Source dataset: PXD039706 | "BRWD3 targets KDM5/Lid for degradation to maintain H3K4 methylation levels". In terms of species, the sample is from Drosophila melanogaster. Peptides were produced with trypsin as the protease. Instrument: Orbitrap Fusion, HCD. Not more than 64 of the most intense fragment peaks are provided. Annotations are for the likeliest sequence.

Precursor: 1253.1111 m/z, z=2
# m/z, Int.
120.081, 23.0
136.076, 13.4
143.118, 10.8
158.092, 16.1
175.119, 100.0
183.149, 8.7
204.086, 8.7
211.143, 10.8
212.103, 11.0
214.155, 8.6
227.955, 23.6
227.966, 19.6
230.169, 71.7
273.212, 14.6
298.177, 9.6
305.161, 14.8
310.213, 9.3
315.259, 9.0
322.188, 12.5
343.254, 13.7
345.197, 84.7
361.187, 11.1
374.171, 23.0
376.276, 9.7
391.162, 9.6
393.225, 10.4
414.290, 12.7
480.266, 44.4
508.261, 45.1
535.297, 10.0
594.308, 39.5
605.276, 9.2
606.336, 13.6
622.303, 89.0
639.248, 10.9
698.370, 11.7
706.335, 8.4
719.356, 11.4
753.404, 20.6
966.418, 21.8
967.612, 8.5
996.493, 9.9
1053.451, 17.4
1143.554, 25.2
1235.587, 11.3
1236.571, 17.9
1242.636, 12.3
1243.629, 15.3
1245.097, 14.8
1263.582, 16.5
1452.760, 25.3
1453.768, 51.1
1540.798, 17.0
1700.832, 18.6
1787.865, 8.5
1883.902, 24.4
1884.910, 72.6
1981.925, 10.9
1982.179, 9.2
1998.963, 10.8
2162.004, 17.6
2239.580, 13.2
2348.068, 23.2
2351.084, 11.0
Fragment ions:
ion	m/z
Imm-F	120.081
Imm-Y	136.076
y1-NH3	158.092
y1	175.119
int(PI-CO)	183.149
int(PI)	211.143
int(NP)	212.103
intact tag	230.169
int(SPI)	298.177
y2-NH3	305.161
int(PIV)	310.213
y2	322.188
b1	345.197
int(VFN)	361.187
int(FNE)	391.162
y3	393.225
a2	480.266
b2	508.261
y5	535.297
a3	594.308
b3-NH3	605.276
y6	606.336
b3	622.303
b4	719.356
y7	753.404
b6	966.418
y9	996.493
b7	1053.451
y10	1143.554
a9	1235.587
y11	1242.636
y11 13C	1243.629
b9	1263.582
y13	1452.760
y17	1883.902
Proposed peptide: [TMT6plex]-DYNPSC[Carbamidomethyl]SPIVFNEFAAAAFR
Certainty: 99%
Mods: a TMT 6/10/11-plex tag on the N-terminus and carbamidomethylation on C6; Calculated monoisotopic mass: 2504.1997 Da; Share of listed intensity explained: 64%; Bond coverage: 15 of 19; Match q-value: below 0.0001; Species: Drosophila melanogaster; Residues whose order the peaks leave open: S5-C6, P8-I9, N12-E13